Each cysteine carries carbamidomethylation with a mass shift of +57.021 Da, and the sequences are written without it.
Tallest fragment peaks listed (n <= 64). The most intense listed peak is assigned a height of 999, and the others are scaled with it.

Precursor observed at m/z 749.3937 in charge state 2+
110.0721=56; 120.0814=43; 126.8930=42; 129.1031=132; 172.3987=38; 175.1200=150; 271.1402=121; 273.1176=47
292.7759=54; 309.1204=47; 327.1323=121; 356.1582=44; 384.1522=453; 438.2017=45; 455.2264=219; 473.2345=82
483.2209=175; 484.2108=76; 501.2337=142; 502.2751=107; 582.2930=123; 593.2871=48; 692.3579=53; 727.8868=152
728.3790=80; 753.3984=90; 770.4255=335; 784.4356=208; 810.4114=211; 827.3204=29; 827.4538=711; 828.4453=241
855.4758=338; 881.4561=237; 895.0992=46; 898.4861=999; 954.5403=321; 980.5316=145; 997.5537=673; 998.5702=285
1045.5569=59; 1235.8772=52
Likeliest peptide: ETNGVVAGPK[Carbamyl]GAAQR
Reliability: low
Precursor neutral mass: 1496.773 Da
Peak labels: y1 175.1200 | internal NGV 271.1402 | b3-18 327.1323 | b4-18 384.1522 | a5 473.2345 | b5-18 483.2209 | b5-17 484.2108 | b5 501.2337 | y5 502.2751 | b6-18 582.2930 | y7-17 753.3984 | y7 770.4255 | y8-17 810.4114 | y8 827.4538 | y9-17 881.4561 | y9 898.4861 | y10-17 980.5316 | y10 997.5537

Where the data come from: Sample source (organism): Enterobacter cloacae. Experimental condition: strain: ATCC 23355; material: cell lysate; extract: streptavidin enrichment of click-labelled proteins. Cleavage enzyme: trypsin. Acquisition instrument: Q Exactive Plus. Multiply charged fragments may be listed at their singly charged m/z, since the data were charge-deconvoluted.